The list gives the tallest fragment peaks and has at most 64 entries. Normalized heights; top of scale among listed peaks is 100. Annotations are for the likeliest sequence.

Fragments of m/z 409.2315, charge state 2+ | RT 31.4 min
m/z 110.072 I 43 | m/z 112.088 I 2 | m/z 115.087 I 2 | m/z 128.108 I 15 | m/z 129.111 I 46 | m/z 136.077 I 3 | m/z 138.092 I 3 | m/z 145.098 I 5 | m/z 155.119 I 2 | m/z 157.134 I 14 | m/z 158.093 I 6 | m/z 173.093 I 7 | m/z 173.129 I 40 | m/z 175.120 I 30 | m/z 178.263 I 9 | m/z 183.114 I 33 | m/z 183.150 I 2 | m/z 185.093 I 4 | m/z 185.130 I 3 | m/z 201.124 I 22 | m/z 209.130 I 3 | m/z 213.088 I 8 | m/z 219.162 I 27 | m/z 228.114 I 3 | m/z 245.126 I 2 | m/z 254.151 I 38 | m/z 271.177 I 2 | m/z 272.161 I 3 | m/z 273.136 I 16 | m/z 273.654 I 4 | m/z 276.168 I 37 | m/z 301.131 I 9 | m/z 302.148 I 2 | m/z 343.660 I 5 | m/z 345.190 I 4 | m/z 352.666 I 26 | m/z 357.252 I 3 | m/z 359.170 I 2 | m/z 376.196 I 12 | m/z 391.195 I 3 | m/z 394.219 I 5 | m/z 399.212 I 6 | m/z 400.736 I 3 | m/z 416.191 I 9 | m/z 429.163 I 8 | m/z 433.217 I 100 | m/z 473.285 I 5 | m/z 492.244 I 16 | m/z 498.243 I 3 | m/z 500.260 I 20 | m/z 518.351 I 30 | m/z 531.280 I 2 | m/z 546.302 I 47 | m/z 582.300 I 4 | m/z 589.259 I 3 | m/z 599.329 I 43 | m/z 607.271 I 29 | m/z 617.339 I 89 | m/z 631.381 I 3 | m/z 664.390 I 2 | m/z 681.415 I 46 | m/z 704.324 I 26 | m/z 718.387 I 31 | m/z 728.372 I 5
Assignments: 175.12 -> y1 +R, 376.20 -> y4 +GGS, 433.22 -> y5 +G, 546.30 -> y6 +I, 273.65 -> y6^2, 617.34 -> y7 +A, 718.39 -> y8 +T, 201.12 -> b2 +VT, 272.16 -> b3 +A, 158.09 -> y1-17, 245.13 -> y2-17, 302.15 -> y3-17, 359.17 -> y4-17, 416.19 -> y5-17, 599.33 -> y7-18, 183.11 -> b2-18, 254.15 -> b3-18, 173.13 -> a2, 145.10 -> int. TA-28, 157.13 -> int. AI-28, 173.09 -> int. TA, 185.13 -> int. AI, 112.09 -> immonium R-17
Putative peptide: VTAIGGGSR (99%)
PTMs: none
Elemental formula: C33H60N12O12
Calculated monoisotopic mass: 816.4454 Da
Precursor error: +3.8 ppm
Matched intensity: 53%
Cleavages seen: 6 of 8
Protein match: Xylulose kinase (xylBch, Q2K432)
Taxon: Rhizobium etli
Measured neutral mass: 816.448 Da
Looks chimeric with: IPDTDTR/2 at m/z 409.21, with 276.17 -> y2, 391.20 -> y3, 492.24 -> y4, 607.27 -> y5, 704.32 -> y6

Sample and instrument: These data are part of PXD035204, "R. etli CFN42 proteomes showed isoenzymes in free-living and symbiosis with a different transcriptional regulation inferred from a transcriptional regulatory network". Organism of origin: Rhizobium etli CFN 42. Sample details: strain: CFN42; material: bacteroids from root nodules; setting: symbiosis with Phaseolus vulgaris; time: 18 days post-inoculation. Protease for the digest: trypsin. Mass spectrometer: LTQ. Fragmentation method: HCD.